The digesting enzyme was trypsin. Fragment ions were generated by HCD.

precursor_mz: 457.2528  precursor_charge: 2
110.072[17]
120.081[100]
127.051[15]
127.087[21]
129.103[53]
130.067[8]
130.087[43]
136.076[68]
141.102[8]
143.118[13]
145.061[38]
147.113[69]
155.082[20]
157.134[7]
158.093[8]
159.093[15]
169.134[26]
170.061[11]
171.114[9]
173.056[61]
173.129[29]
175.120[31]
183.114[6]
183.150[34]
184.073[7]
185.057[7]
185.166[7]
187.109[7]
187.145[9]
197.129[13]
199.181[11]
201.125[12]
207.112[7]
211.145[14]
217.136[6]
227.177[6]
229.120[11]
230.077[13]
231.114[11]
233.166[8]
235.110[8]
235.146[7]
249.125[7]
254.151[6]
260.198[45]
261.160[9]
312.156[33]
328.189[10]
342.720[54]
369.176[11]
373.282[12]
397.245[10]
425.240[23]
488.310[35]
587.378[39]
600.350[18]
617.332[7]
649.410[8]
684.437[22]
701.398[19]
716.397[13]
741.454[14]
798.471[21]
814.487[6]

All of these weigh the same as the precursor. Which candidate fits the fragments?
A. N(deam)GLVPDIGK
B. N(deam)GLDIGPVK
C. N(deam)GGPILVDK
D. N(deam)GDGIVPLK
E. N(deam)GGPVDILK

E, i.e. N(deam)GGPVDILK. Series b and y, matched ions: 4 for A, 4 for B, 8 for C, 5 for D and 11 for E.

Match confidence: secure
Peak labels:
m/z 129.103: y(1)-H2O
m/z 130.087: y(1)-NH3
m/z 145.061: a(2)
m/z 147.113: y(1)
m/z 173.056: b(2)
m/z 230.077: b(3)
m/z 254.151: internal GPV
m/z 260.198: y(2)
m/z 312.156: internal PVD
m/z 328.189: internal VDI
m/z 342.720: y(6)^2
m/z 369.176: internal GPVD
m/z 373.282: y(3)
m/z 425.240: internal PVDI
m/z 488.310: y(4)
m/z 587.378: y(5)
m/z 684.437: y(6)
m/z 741.454: y(7)
m/z 798.471: y(8)